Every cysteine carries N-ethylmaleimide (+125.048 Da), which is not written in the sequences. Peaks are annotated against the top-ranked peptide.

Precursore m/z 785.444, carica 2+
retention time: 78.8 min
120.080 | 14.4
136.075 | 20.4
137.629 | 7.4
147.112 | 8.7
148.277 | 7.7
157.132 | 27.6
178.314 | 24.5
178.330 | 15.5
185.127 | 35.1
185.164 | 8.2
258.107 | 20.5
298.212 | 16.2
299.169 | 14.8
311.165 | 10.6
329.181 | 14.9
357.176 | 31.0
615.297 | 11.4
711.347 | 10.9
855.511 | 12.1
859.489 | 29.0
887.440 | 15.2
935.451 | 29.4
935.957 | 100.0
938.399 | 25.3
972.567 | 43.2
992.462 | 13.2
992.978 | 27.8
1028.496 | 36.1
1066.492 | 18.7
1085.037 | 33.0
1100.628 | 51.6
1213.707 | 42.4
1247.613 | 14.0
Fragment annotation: [(147.11, "y_1 +K"), (859.49, "y_9"), (972.57, "y_10 +L"), (1100.63, "y_11 +Q"), (1213.71, "y_12 +I"), (258.11, "b_3 +GEA"), (357.18, "b_4 +V"), (329.18, "a_4"), (299.17, "internal-AVGA")]
Shortlist:
1. GEAVIQLETAVGAAIK | 90%
Theoretical neutral mass: 1568.8774 Da
Backbone bonds with an ion: 6 of 15
Measured neutral mass: 1568.873 Da
Stretches of unproven order: G1-A3, E8-I15

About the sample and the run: Species in the dataset: Yarrowia lipolytica and Rhodotorula toruloides. Experimental condition: strain: IFO0880; material: cells; method: label-free data-dependent acquisition, Orbitrap Fusion Lumos. Protein cleavage by trypsin. Fragmented by HCD.